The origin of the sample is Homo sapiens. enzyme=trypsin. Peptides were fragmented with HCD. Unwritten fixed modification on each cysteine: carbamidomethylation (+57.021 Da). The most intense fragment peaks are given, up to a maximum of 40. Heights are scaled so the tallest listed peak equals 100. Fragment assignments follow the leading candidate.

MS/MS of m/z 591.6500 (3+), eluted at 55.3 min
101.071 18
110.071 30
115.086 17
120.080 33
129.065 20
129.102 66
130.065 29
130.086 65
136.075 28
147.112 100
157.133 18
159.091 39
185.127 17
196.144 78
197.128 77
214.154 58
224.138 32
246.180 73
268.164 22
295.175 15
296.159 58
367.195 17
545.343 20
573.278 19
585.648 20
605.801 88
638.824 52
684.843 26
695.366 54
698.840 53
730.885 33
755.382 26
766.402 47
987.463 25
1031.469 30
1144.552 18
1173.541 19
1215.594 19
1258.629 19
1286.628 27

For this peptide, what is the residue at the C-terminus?
Lysine (K).

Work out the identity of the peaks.
a(1) 101.07; y(1)-H2O 129.10; y(1)-NH3 130.09; y(1) 147.11; internal LA-CO 157.13; W immonium 159.09; internal LA 185.13; a(2) 214.15; b(2)-H2O 224.14; y(2) 246.18; b(3)-H2O 295.18; b(3)-NH3 296.16; b(4)-NH3 367.20; y(4) 545.34; precursor-H2O 3+ 585.65; b(11)-H2O 2+ 605.80; y(10) 2+ 638.82; y(11) 2+ 695.37; b(12)-H2O 2+ 698.84; y(12) 2+ 730.89; b(13)-H2O 2+ 755.38; y(13) 2+ 766.40; y(10)-H2O 1258.63

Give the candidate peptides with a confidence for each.
1. QLAALNCSVRDWIVK, probability 0.99

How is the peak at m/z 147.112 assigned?
The identity of the m/z 147.112 peak is y(1): the last residue (K), charge 1+.

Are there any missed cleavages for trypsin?
1 left uncut: after R10.